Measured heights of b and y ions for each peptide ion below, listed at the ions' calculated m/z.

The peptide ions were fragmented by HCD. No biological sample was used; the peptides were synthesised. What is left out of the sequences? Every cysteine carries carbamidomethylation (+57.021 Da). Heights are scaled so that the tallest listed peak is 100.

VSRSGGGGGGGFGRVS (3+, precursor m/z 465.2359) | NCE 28
106.050 5 y1
187.108 2 b2
205.118 2 y2
283.158 30 y5++
301.156 1 b7++
311.669 11 y6++
329.667 5 b8++
340.180 7 y7++
343.209 2 b3
358.178 11 b9++
361.219 3 y3
368.690 3 y8++
386.688 10 b10++
397.201 4 y9++
415.199 6 b11++
418.241 100 y4
425.712 1 y10++
430.241 1 b4
454.223 1 y11++
487.262 2 b5
488.733 1 b12++
544.284 6 b6
565.309 37 y5
595.295 8 b14++
601.305 16 b7
604.300 7 y14++
622.331 32 y6
644.829 3 b15++
647.816 39 y15++
658.327 23 b8
679.352 20 y7
715.348 21 b9
736.374 8 y8
772.370 12 b10
793.395 2 y9
829.391 22 b11
850.417 1 y10

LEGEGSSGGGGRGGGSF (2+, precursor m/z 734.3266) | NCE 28
166.086 10 y1
243.134 98 b2
253.118 10 y2
300.155 36 b3
310.140 2 y3
367.161 1 y4
404.688 1 y10++
424.183 4 y5
429.198 29 b4
448.204 5 y11++
486.219 6 b5
491.720 4 y12++
520.231 12 y13++
573.251 7 b6
579.760 2 b14++
580.284 4 y6
584.753 6 y14++
608.271 6 b15++
613.263 80 y15++
637.305 13 y7
651.787 14 b16++
660.284 7 b7
677.785 26 y16++
694.327 23 y8
717.305 4 b8
751.348 40 y9
774.326 2 b9
808.370 94 y10
831.348 2 b10
895.402 91 y11
982.434 41 y12
1039.455 100 y13
1044.470 5 b12
1101.492 1 b13
1158.513 2 b14
1168.498 14 y14
1215.535 3 b15
1225.519 77 y15
1302.567 1 b16
1354.562 7 y16

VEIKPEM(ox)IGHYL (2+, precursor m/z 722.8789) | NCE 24
229.118 56 b2
295.165 13 y2
342.202 31 b3
432.224 10 y3
470.297 10 b4
488.234 4 y8++
489.246 11 y4
552.281 28 y9++
575.800 75 b10++
602.330 6 y5
608.823 68 y10++
657.332 79 b11++
673.345 9 y11++
696.393 3 b6
749.365 5 y6
843.428 3 b7
878.408 1 y7
956.512 6 b8
975.460 100 y8
1013.534 8 b9
1103.555 14 y9
1150.593 8 b10
1216.639 9 y10

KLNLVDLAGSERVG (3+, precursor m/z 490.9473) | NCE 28
175.108 1 y2
242.186 1 b2
274.145 5 y5++
284.694 3 b5++
302.656 4 y6++
331.209 5 y3
338.175 5 y7++
342.208 5 b6++
356.229 2 b3
394.717 1 y8++
398.750 3 b7++
434.269 2 b8++
460.251 12 y4
462.779 1 b9++
469.313 11 b4
506.295 1 b10++
547.283 17 y5
568.382 7 b5
604.305 100 y6
648.867 2 b12++
675.342 30 y7
683.409 59 b6
698.401 1 b13++
788.426 2 y8
796.493 32 b7
867.530 3 b8
903.453 3 y9
924.551 1 b9

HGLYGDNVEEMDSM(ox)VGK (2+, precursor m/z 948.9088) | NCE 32
147.113 15 y1
195.088 100 b2
204.134 64 y2
303.203 33 y3
308.172 62 b3
428.701 3 b8++
450.238 9 y4
471.235 29 b4
493.222 4 b9++
528.257 9 b5
537.270 29 y5
557.744 7 b10++
643.283 26 b6
652.297 11 y6
680.777 2 b12++
724.293 3 b13++
757.326 18 b7
783.338 10 y7
856.395 30 b8
880.379 2 y16++
912.380 9 y8
985.437 24 b9
1041.423 14 y9
1114.480 26 b10
1140.491 6 y10
1245.521 7 b11
1254.534 6 y11
1360.547 16 b12
1369.561 3 y12
1426.583 11 y13
1447.579 7 b13
1589.646 8 y14
1594.615 4 b14
1693.683 3 b15
1702.730 3 y15
1759.751 4 y16

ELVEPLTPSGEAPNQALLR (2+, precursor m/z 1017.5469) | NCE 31
175.119 6 y1
243.134 36 b2
288.203 3 y2
342.202 14 b3
401.287 3 y3
471.245 8 b4
472.324 3 y4
534.793 1 y10++
568.298 2 b5
578.309 1 y11++
600.383 1 y5
626.836 16 y12++
677.360 10 y13++
681.382 2 b6
714.426 1 y6
782.428 15 y15++
782.429 15 b7
811.478 20 y7
846.949 1 y16++
882.516 15 y8
1011.558 3 y9
1068.580 7 y10
1155.612 7 y11
1252.664 100 y12
1353.712 15 y13
1466.796 3 y14
1563.849 24 y15
1692.891 3 y16
1791.960 1 y17

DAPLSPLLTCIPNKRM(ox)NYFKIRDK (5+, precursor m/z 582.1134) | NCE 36
147.113 90 y1
187.071 83 b2
284.124 22 b3
330.214 3 y5++
397.208 8 b4
403.748 3 y6++
418.241 6 y3
484.240 15 b5
531.325 11 y4
543.628 5 y12+++
575.979 79 y13+++
581.293 7 b6
613.673 28 y14+++
659.420 8 y5
667.017 41 y15+++
693.869 7 y10++
694.377 18 b7
700.700 76 y16+++
701.024 90 b18+++
738.394 38 y17+++
776.089 10 y18+++
806.488 7 y6
807.461 5 b8
808.440 21 y19+++
814.938 8 y12++
837.451 19 y20+++
863.464 100 y13++
920.007 13 y14++
1000.022 12 y15++
1050.546 20 y16++
1051.032 18 b18++
1107.088 7 y17++

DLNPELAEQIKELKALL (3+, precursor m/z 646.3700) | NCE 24
132.102 2 y1
229.118 19 b2
245.186 1 y2
343.161 16 b3
444.318 1 y4
557.402 1 y5
592.866 2 y10++
628.385 5 y11++
684.927 4 y12++
749.448 4 y13++
797.974 100 y14++
814.540 1 y7
846.962 2 b15++
854.996 28 y15++
903.504 1 b16++

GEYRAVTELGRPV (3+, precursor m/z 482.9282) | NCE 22
118.086 25 y1
187.071 10 b2
215.139 36 y2
271.176 20 y5++
338.674 11 b6++
386.222 14 y7++
389.198 11 b7++
428.262 100 y4
453.719 12 b8++
541.346 59 y5
577.273 10 b5
616.823 8 b11++
630.857 53 y11++
670.388 25 y6
676.341 33 b6
771.436 28 y7
777.389 18 b7
906.432 36 b8